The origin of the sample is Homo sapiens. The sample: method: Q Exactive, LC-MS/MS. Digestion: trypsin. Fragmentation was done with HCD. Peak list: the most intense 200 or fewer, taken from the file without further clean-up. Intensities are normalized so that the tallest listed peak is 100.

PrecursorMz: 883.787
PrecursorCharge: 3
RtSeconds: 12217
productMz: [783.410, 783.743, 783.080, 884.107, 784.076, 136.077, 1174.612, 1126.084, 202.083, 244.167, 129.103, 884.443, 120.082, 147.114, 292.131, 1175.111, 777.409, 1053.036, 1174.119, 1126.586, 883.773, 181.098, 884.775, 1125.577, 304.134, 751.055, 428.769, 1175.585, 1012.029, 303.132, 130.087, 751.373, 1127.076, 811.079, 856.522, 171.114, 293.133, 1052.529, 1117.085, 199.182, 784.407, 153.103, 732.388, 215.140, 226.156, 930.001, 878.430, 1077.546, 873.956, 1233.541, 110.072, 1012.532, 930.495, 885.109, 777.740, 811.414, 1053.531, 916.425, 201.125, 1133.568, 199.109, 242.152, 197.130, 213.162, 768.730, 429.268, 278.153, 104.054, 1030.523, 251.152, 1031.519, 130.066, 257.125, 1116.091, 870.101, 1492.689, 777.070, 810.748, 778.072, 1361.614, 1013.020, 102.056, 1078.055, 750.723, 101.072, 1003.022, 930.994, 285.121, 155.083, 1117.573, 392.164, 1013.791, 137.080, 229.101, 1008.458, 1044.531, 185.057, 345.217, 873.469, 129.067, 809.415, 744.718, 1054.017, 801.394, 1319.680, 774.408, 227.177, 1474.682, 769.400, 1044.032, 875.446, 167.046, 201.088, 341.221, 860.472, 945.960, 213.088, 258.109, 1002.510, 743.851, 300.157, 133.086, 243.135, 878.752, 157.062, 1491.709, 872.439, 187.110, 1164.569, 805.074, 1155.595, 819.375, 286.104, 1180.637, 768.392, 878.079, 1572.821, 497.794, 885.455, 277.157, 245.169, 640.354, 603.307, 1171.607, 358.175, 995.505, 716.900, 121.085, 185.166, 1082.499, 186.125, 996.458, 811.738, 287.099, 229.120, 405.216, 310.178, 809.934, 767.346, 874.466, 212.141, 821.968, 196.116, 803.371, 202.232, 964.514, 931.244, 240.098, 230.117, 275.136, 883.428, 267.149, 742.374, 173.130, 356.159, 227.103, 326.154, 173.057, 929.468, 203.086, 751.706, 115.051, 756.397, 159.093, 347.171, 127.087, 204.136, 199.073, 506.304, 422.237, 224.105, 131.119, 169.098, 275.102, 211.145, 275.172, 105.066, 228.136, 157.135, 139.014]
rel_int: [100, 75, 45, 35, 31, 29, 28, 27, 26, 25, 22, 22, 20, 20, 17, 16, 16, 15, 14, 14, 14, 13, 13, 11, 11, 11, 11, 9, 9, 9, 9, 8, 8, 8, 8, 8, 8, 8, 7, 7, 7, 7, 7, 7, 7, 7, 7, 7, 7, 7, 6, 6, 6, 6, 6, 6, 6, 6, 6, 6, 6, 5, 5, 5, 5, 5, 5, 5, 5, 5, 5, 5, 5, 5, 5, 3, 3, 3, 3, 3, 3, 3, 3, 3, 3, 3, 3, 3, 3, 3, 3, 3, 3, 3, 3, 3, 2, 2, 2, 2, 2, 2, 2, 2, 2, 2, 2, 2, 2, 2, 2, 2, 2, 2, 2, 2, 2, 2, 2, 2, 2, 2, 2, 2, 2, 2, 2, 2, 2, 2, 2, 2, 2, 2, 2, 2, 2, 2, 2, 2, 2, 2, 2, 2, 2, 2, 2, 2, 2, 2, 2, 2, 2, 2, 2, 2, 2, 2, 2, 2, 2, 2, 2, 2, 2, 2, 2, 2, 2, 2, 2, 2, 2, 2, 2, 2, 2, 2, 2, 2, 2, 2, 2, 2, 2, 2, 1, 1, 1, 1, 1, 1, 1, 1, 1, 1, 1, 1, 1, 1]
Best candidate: SNTPPMYLQADIEAFDIRELTPK (probable, 90%)
Modifications: none; Formula: C118H185N29O38S; Intensity explained: 50%; Bonds covered: 10 of 22; Source protein: N(6)-adenosine-methyltransferase non-catalytic subunit METTL14 (METTL14, Q9HCE5); Measured neutral mass: 2648.339 Da; Residues whose order the peaks leave open: S1-N2, P5-Y7, A10-D16, I17-L20
Peaks accounted for: 101.072 is immonium Q; 102.056 is immonium E; 104.054 is immonium M; 120.082 is immonium F; 121.085 is immonium F iso1; 129.103 is y1-H2O; 130.087 is y1-NH3; 136.077 is immonium Y; 137.080 is immonium Y iso1; 147.114 is y1; 185.057 is b2-NH3; 202.083 is b2; 203.086 is b2 iso1; 226.156 is y2-H2O; 244.167 is y2; 245.169 is y2 iso1; 275.136 is a3; 285.121 is b3-H2O; 286.104 is b3-NH3; 300.157 is internal-ADI; 303.132 is b3; 326.154 is internal-PPM; 345.217 is y3; 392.164 is internal-PMY; 405.216 is internal-YLQ; 428.769 is y7^2+; 429.268 is y7^2+ iso1; 783.080 is y20^3+; 783.410 is y20^3+ iso1; 783.743 is y20^3+ iso2; 784.076 is y20^3+ iso3; 809.415 is y14^2+; 856.522 is y7; 873.469 is y15^2+; 930.001 is y16^2+; 930.495 is y16^2+ iso1; 930.994 is y16^2+ iso2; 1002.510 is y17-H2O^2+; 1117.085 is y19-NH3^2+; 1125.577 is y19^2+; 1126.084 is y19^2+ iso1; 1126.586 is y19^2+ iso2; 1174.119 is y20^2+; 1174.612 is y20^2+ iso1; 1175.111 is y20^2+ iso2